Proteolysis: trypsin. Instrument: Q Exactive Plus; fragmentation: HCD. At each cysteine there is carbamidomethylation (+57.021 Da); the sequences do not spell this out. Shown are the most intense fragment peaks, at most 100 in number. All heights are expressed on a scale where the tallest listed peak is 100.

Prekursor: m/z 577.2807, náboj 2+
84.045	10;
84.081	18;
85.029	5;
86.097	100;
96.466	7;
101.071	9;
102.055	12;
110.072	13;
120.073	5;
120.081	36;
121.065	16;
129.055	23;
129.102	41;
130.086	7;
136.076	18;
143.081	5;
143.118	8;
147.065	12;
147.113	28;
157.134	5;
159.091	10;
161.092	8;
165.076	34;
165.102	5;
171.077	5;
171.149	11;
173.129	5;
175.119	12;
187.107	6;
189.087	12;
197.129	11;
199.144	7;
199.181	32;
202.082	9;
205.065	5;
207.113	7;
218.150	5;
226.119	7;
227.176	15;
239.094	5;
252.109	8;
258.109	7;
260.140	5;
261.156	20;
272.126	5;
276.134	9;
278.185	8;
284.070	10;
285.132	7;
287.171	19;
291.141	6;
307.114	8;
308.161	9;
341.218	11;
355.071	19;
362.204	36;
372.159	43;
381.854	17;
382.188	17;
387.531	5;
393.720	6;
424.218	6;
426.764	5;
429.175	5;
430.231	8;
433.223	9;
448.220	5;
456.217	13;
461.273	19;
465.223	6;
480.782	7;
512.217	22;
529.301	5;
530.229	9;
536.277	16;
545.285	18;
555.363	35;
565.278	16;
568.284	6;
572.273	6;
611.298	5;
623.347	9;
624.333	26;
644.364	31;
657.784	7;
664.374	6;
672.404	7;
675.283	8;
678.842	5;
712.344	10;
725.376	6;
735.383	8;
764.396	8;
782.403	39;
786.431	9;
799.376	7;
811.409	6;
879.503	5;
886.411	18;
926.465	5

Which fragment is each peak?
mz,ion
147.11,y1 +K
261.16,y2 +N
362.20,y3 +T
461.27,y4 +V
624.33,y5 +Y
725.38,y6 +T
782.40,y7 +G
465.22,y8^2+ +M(ox)
372.16,b3 +(pyro)-QLM(ox)
429.18,b4 +G
530.23,b5 +T
129.10,y1-H2O
130.09,y1-NH3
764.40,y7-H2O
433.22,y8-CH4SO^2+
456.22,y8-H2O^2+
207.11,b2-H2O
308.16,b3-CH4SO
512.22,b5-H2O
675.28,b6-H2O
84.05,a1
197.13,a2
545.29,parent-CH4SO^2+
84.08,Imm-K-NH3
86.10,Imm-L/I
101.07,Imm-Q
136.08,Imm-Y

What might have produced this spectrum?
(pyro)-QLM(ox)GTYVTNK
Estimated probability: 0.99

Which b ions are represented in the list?
b3, b4 and b5.

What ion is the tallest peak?
Peak m/z 86.097 -> Imm-L/I: the immonium ion of leucine or isoleucine.

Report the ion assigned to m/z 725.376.
Assignment for m/z 725.376: y6, i.e. the last 6 residues (TYVTNK), charge 1+.

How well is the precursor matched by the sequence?
By calculation the m/z is 577.2815, which means an error of -1.4 ppm.